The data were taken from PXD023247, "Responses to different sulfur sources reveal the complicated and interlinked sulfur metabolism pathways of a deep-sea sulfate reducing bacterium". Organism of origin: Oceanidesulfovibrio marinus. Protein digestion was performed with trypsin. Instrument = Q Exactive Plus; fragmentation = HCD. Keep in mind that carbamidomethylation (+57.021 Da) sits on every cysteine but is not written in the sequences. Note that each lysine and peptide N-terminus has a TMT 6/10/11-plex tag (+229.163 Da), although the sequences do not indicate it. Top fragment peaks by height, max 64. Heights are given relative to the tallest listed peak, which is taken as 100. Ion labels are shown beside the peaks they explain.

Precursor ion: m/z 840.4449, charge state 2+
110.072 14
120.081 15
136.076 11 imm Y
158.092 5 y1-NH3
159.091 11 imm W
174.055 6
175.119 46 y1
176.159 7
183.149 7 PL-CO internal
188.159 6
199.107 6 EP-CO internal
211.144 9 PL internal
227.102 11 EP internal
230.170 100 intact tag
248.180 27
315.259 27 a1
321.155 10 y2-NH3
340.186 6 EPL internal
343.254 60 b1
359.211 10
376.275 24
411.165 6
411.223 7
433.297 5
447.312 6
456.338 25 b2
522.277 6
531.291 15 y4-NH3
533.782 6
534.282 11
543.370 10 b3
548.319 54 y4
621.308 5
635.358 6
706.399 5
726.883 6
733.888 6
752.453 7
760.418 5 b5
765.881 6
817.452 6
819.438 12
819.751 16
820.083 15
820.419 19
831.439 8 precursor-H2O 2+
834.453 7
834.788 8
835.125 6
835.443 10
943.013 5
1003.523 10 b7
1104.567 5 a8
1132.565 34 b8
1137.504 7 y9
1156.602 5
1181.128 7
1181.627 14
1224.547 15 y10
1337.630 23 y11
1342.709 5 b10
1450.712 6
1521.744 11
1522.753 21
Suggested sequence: ILSGCGWEPLYR
Probability: 99%
Mods: only the fixed ones; Elemental formula: C74[13C]4H119N18[15N]O20S; Precursor mass error: +2.9 ppm; Share of listed intensity explained: 59%; Backbone bonds with an ion: 8 of 11; Neutral mass: 1678.875 Da; Peptide ends: one end was not made by the enzyme